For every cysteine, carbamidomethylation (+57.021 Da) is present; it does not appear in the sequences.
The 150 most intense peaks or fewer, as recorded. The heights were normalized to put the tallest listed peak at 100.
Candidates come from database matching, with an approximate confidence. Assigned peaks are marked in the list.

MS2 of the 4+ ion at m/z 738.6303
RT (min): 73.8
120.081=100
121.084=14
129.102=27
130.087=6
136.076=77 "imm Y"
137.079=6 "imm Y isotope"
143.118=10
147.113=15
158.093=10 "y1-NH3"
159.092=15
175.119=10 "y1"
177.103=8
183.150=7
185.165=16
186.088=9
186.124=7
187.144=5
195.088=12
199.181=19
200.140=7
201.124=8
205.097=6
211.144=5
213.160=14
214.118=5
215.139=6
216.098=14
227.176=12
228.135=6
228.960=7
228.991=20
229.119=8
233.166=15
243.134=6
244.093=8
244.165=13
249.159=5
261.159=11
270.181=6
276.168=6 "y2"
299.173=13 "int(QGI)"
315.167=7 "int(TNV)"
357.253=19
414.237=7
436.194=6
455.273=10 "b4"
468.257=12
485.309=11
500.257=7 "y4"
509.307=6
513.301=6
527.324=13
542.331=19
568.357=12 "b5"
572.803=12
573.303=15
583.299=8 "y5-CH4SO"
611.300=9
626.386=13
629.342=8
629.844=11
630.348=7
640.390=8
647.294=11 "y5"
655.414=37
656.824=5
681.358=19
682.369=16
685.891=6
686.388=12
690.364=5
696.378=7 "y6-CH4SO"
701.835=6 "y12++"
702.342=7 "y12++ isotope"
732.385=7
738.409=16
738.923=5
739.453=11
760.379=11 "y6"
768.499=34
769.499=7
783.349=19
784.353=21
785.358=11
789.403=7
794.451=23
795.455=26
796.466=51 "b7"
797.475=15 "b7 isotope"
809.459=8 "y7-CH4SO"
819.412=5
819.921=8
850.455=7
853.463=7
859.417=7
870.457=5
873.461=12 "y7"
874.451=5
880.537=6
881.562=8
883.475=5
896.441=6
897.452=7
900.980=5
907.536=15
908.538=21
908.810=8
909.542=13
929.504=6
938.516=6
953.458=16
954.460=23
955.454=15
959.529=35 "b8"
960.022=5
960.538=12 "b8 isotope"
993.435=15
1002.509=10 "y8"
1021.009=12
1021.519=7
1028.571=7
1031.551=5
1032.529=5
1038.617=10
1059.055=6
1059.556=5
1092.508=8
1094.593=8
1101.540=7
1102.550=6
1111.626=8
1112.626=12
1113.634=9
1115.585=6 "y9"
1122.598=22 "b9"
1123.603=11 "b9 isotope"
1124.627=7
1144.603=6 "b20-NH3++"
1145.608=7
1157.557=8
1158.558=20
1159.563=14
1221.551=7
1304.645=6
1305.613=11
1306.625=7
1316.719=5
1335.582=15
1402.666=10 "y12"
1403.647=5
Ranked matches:
* RQGIILDYYITNVGDDLELIM(+15.99)SHTR | 0.99
Modified residues: oxidation on M21; Elemental formula: C129H207N35O42S; Theoretical neutral mass: 2950.4859 Da; Precursor mass error: +2.1 ppm; Bonds covered: 14 of 24; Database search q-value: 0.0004; Observed mass: 2950.492 Da; Residues the ladder does not order: R1-I4, L6-D7, I10-V13, G14-D16, S22-H23
Probable second peptide in the scan: GDMEEFKGVVENIIIGQPIK, charge 3, m/z 739.39; its peaks: y1 = 147.113; y3 = 357.253; y4 = 485.309; y5 = 542.331; y6 = 655.414; y7 = 768.499; b9 = 993.435; b10 = 1092.508; b11 = 1221.551; b12 = 1335.582

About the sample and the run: Experimental condition: organism: Metallosphaera javensis; material: whole cells; treatment: none (host monoculture). The peptides come from proteins digested with trypsin. Mass spectrometer Orbitrap Exploris 480, fragmentation HCD.